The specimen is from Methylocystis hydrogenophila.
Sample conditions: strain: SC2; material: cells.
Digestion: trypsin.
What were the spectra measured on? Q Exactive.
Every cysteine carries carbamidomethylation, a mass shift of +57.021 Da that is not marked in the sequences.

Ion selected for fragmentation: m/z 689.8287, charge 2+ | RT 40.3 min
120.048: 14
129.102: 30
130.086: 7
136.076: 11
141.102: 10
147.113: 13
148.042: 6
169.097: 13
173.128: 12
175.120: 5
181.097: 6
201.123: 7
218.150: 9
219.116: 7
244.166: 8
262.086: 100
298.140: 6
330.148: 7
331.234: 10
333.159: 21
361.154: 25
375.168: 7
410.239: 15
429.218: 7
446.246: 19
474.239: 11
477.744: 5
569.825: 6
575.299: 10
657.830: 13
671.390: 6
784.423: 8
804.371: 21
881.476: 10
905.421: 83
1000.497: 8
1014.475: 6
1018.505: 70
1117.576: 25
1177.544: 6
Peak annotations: 147.113 y1 +K | 218.150 y2 +A | 331.234 y3 +I | 575.299 y5 +ED | 905.421 y8 +TND | 1018.505 y9 +L | 1117.576 y10 +V | 262.086 b3 +GGM[Oxidation] | 361.154 b4 +V | 474.239 b5 +L | 129.102 y1-H2O | 130.086 y1-NH3 | 201.123 y2-NH3 | 1000.497 y9-H2O | 410.239 b5-CH4SO | 333.159 a4 | 446.246 a5 | 657.830 prec-CH4SO²⁺
Possible sequences:
  GGM[Oxidation]VLTNDEDIAK	near certain, 99%
Modified residues: oxidation on M3
Elemental formula: C56H95N15O23S
Calculated monoisotopic mass: 1377.6446 Da
Precursor mass error: -1.3 ppm
Bonds covered: 7 of 12
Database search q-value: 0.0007